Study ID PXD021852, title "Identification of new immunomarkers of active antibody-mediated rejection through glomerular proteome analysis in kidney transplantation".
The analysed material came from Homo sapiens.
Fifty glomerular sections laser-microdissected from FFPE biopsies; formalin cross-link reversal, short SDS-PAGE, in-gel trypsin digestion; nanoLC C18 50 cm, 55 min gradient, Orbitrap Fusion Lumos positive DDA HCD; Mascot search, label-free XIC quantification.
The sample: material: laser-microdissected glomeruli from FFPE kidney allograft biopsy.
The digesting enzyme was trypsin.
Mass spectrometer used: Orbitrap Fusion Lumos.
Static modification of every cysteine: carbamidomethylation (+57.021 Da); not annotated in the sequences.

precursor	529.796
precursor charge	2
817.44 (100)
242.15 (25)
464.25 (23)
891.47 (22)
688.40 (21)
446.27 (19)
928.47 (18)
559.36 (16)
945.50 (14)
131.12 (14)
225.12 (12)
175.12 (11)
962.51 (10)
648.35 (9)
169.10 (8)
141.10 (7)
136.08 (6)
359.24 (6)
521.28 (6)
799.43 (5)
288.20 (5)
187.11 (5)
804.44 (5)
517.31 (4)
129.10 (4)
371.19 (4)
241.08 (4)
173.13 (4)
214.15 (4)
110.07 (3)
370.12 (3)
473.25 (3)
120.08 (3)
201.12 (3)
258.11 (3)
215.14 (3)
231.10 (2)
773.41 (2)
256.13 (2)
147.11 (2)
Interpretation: IQEELSALR (firm, 99%)
Theoretical neutral mass: 1057.5768 Da
Matched intensity: 71%
Bond coverage: 8 of 8
Protein: SUN domain-containing protein 2 (SUN2, Q9UH99)
Residues: 355-363
Taxon: Homo sapiens
Precursor neutral mass: 1057.577 Da
Explained peaks:
y7 817.44
b2 242.15
y8-H2O^2 464.25
y6 688.40
y4 446.27
y8-NH3 928.47
y5 559.36
y8 945.50
b2-NH3 225.12
y1 175.12
y3 359.24
parent-NH3^2 521.28
y7-H2O 799.43
y2 288.20
b3 371.19
int. LS-CO 173.13
a2 214.15
y8^2 473.25
int. LS 201.12
int. QE 258.11